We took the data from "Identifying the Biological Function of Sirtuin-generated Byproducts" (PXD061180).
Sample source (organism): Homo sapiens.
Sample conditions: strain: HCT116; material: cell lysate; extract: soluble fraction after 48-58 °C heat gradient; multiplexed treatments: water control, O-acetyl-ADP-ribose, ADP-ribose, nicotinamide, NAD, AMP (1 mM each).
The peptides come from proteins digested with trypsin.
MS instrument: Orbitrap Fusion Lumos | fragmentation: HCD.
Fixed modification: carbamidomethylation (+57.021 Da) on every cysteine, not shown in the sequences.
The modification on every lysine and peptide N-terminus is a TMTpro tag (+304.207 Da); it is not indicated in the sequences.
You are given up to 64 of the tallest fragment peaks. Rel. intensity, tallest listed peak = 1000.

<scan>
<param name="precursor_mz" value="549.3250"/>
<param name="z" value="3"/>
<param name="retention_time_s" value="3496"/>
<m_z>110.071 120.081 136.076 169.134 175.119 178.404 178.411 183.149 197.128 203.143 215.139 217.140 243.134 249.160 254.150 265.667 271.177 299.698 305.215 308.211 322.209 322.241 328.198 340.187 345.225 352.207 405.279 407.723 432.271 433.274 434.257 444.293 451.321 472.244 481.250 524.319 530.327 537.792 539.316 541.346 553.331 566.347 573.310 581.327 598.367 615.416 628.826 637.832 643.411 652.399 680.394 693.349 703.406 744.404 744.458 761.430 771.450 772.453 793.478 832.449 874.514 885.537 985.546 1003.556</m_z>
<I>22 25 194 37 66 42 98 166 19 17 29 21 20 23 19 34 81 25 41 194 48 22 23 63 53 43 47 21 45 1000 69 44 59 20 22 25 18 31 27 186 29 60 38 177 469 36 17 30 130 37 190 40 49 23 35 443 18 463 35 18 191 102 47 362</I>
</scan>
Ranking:
1) QPIEIYGPVGLR	confident, 99%
Calculated monoisotopic mass: 1644.9524 Da | Bonds covered: 10 of 11 | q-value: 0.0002 | Protein match: Zinc phosphodiesterase ELAC protein 1 (ELAC1, Q9H777) | Precursor neutral mass: 1644.953 Da | Stretches of unproven order: G10-L11
Annotation: 175.119: y1, 345.225: y3, 444.293: y4, 541.346: y5, 271.177: y5^2, 598.367: y6, 761.430: y7, 874.514: y8, 1003.556: y9, 433.274: b1, 530.327: b2, 643.411: b3, 772.453: b4, 885.537: b5, 328.198: y3-17, 524.319: y5-17, 744.404: y7-17, 985.546: y9-18, 405.279: a1, 615.416: a3, 744.458: a4, 169.134: PV-28 internal, 197.128: PV internal, 215.139: IE-28 internal, 243.134: IE internal, 254.150: GPV internal, 340.187: PIE internal, 136.076: Y immonium, 305.215: intact tag